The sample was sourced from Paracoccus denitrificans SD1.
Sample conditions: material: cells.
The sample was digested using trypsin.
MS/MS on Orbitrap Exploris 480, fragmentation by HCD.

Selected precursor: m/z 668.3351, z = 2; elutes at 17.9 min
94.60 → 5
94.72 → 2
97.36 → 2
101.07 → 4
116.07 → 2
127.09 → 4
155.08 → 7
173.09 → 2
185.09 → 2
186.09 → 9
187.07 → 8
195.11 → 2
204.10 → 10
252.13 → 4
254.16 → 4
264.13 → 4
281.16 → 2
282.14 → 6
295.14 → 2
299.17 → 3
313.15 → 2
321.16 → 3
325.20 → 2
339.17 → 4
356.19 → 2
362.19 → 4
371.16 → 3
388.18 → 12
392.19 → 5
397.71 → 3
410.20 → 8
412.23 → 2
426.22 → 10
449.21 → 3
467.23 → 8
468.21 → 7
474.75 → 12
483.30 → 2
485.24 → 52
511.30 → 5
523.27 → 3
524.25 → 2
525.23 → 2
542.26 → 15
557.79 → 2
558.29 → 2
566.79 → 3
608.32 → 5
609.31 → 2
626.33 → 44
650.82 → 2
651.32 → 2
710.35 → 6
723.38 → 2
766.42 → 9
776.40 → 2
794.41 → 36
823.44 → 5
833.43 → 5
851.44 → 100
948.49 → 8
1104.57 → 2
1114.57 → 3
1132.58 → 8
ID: RPASVDPAGPPSQG
How sure: 99%
Modified residues: none
Elemental formula: C56H90N18O20
Monoisotopic mass: 1334.6579 Da
Error: -1.7 ppm
Cleavages seen: 11 of 13
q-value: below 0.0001
From protein: Band 7 protein (Pden_4673, A1BB40)
Protein's organism: Paracoccus denitrificans
Observed mass: 1334.656 Da
Peaks accounted for:
- Q immonium, 101.07
- internal GP-28, 127.09
- internal GP, 155.08
- internal PS, 185.09
- y2-18, 186.09
- y2-17, 187.07
- internal PP, 195.11
- y2, 204.10
- internal GPP, 252.13
- b2, 254.16
- internal PPS-18, 264.13
- internal PPS, 282.14
- internal PSQ-18, 295.14
- internal PSQ, 313.15
- b3, 325.20
- internal GPPS, 339.17
- b7^2, 362.19
- y4-17, 371.16
- y4, 388.18
- b8^2, 397.71
- internal PPSQ, 410.20
- b4, 412.23
- b9^2, 426.22
- y5-18, 467.23
- y5-17, 468.21
- b10^2, 474.75
- a5, 483.30
- y5, 485.24
- b5, 511.30
- b11^2, 523.27
- y6-18, 524.25
- y6-17, 525.23
- y6, 542.26
- b12-18^2, 557.79
- b12-18^2 isotope, 558.29
- b12^2, 566.79
- b6-18, 608.32
- b6, 626.33
- y8, 710.35
- b7, 723.38
- a8, 766.42
- b8-18, 776.40
- b8, 794.41
- a9, 823.44
- b9-18, 833.43
- b9, 851.44
- b10, 948.49
- a12, 1104.57
- b12-18, 1114.57
- b12, 1132.58